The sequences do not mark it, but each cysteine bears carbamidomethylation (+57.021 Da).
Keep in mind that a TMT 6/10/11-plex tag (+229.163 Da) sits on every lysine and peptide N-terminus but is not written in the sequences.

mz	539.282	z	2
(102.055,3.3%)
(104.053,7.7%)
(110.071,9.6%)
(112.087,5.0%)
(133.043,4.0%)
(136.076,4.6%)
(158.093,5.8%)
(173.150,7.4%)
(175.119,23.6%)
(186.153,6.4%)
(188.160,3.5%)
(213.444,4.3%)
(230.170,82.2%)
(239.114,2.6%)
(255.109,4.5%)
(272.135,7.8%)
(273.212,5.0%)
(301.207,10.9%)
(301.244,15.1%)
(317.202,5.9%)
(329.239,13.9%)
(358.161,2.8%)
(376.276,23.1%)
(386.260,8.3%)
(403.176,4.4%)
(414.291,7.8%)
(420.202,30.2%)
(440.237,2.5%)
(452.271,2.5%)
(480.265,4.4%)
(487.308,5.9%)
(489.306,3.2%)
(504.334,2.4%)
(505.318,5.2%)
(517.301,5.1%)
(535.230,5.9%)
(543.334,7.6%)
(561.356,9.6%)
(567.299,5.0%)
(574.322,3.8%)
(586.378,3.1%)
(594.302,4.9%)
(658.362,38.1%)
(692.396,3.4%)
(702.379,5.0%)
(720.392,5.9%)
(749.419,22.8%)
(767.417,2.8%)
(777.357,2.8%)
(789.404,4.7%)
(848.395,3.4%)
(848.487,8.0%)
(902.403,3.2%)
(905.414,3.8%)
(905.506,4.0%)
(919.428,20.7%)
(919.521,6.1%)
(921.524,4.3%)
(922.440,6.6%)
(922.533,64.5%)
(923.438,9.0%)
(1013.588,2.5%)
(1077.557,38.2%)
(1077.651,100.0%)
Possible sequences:
#1 ALEDMNR: 0.98
Modifications: only the fixed ones; Elemental formula: C41[13C]4H77N12[15N]O15S; Monoisotopic mass: 1076.5487 Da; Bonds covered: 6 of 6; From protein: Zinc finger protein ZPR1 (ZPR1, O75312); Organism: Homo sapiens; Neutral mass: 1076.549 Da
Ion assignments: 230.17 -> intact tag; 1077.56 -> precursor; 658.36 -> b4; 420.20 -> y3; 175.12 -> y1; 301.21 -> b1; 272.14 -> y2-NH3; 414.29 -> b2; 104.05 -> M immonium; 543.33 -> b3; 535.23 -> y4; 158.09 -> y1-NH3; 112.09 -> R-NH3 immonium; 273.21 -> a1; 789.40 -> b5; 403.18 -> y3-NH3; 102.06 -> E immonium; 777.36 -> y6; 358.16 -> internal LED

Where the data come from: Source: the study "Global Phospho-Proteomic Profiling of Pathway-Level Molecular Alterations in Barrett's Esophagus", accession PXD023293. The sample analysed here came from Homo sapiens. Proteins were cut into peptides with trypsin. Source instrument: Q Exactive HF-X. Processing: isotope clusters collapsed and converted to charge 1; other peaks left as measured.